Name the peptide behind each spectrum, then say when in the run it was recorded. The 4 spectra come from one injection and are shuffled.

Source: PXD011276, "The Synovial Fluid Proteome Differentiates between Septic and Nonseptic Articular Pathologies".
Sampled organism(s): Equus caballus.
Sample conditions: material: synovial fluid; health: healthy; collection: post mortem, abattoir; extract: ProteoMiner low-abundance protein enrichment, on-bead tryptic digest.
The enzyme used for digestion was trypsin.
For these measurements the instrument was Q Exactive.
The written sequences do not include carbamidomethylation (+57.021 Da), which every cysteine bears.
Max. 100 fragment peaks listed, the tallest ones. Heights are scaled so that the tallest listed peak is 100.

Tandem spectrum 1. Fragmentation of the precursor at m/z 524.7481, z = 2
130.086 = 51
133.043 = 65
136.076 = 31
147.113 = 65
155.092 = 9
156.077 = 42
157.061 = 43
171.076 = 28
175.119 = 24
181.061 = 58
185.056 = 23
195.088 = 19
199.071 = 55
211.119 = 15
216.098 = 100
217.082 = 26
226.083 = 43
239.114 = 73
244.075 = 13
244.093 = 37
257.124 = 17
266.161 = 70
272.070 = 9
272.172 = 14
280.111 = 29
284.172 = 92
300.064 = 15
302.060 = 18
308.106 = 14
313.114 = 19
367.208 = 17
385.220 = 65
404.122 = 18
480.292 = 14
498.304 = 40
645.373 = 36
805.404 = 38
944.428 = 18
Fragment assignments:
147.113 → y1 +K
284.172 → y2 +H
385.220 → y3 +T
498.304 → y4 +L
645.373 → y5 +F
805.404 → y6 +C
244.093 → b2 +NE
404.122 → b3 +C
130.086 → y1-NH3
266.161 → y2-H2O
367.208 → y3-H2O
480.292 → y4-H2O
226.083 → b2-H2O
216.098 → a2
211.119 → internal TH-CO
239.114 → internal TH
280.111 → internal CF-CO
308.106 → internal CF
133.043 → immonium C(cam)
Peptide: NECFLTHK
Estimated confidence: 99%
Eluted at 20.4 min

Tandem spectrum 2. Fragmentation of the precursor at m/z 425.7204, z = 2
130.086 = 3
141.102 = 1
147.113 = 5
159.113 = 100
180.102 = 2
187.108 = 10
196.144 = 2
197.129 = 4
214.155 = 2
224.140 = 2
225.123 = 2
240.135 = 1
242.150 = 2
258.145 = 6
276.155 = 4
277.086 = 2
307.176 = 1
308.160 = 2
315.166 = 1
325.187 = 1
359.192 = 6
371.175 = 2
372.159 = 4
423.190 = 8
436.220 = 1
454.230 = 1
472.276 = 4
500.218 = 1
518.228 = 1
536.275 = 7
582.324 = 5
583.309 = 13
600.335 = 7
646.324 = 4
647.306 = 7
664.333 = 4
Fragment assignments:
147.113 → y1 +K
276.155 → y2 +E
423.190 → y3 +M[+15.9949]
536.275 → y4 +L
664.333 → y5 +Q
187.108 → b2 +SV
315.166 → b3 +Q
130.086 → y1-NH3
258.145 → y2-H2O
359.192 → y3-CH4SO
472.276 → y4-CH4SO
600.335 → y5-CH4SO
646.324 → y5-H2O
647.306 → y5-NH3
159.113 → a2
214.155 → internal QL-CO
242.150 → internal QL
277.086 → internal M[+15.9949]E
518.228 → internal QLM[+15.9949]E
Peptide: SVQLM[+15.9949]EK
Estimated confidence: 99%
Eluted at 18.8 min

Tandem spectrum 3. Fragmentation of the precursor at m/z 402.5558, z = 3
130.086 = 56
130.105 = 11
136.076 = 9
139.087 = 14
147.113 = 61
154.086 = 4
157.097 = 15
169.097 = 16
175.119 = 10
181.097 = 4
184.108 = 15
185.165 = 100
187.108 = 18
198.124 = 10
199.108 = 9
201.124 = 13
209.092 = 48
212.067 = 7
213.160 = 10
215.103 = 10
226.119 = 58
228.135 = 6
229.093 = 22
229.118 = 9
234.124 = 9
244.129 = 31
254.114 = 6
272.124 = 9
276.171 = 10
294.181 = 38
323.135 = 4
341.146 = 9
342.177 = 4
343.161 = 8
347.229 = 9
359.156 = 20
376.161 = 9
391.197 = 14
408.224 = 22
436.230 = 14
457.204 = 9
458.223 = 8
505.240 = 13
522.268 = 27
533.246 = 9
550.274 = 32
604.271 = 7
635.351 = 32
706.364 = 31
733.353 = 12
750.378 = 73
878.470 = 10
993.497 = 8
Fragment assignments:
147.113 → y1 +K
294.181 → y2 +F
408.224 → y3 +N
522.268 → y4 +N
635.351 → y5 +L
750.378 → y6 +D
878.470 → y7 +K
993.497 → y8 +D
213.160 → b2 +LV
130.086 → y1-NH3
276.171 → y2-H2O
391.197 → y3-NH3
505.240 → y4-NH3
733.353 → y6-NH3
185.165 → a2
187.108 → internal VD-CO
201.124 → internal DL-CO
215.103 → internal VD
228.135 → internal LN
229.093 → internal NN
229.118 → internal DL
244.129 → internal DK
342.177 → internal LNN
343.161 → internal DLN
359.156 → internal DKD
376.161 → internal NNF
457.204 → internal DLNN
458.223 → internal VDKD
Peptide: LVDKDLNNFK
Estimated confidence: 99%
Eluted at 26.9 min

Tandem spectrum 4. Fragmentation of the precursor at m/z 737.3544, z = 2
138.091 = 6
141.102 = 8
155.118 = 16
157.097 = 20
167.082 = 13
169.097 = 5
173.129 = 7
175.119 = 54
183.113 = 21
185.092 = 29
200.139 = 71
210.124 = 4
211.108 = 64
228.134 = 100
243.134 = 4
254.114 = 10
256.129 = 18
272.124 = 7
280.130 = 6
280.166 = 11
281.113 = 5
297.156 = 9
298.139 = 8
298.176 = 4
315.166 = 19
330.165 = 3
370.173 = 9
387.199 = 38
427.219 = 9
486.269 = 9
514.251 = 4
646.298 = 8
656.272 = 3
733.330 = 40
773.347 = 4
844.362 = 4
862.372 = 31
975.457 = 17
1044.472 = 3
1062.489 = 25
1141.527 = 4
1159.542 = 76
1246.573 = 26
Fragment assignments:
175.119 → y1 +R
387.199 → y3 +PD
486.269 → y4 +V
646.298 → y5 +C
733.330 → y6 +S
862.372 → y7 +E
975.457 → y8 +L
1062.489 → y9 +S
1159.542 → y10 +P
1246.573 → y11 +S
228.134 → b2 +NL
315.166 → b3 +S
370.173 → y3-NH3
844.362 → y7-H2O
1044.472 → y9-H2O
1141.527 → y10-H2O
210.124 → b2-H2O
211.108 → b2-NH3
297.156 → b3-H2O
298.139 → b3-NH3
200.139 → a2
157.097 → internal SP-CO
167.082 → internal SP-H2O
185.092 → internal SP
243.134 → internal LE
254.114 → internal SPS-H2O
272.124 → internal SPS
280.166 → internal LSP-H2O
298.176 → internal LSP
330.165 → internal SLE
427.219 → internal PSLE
514.251 → internal PSLES
Peptide: NLSPSLESCVPDR
Estimated confidence: 99%
Eluted at 35.9 min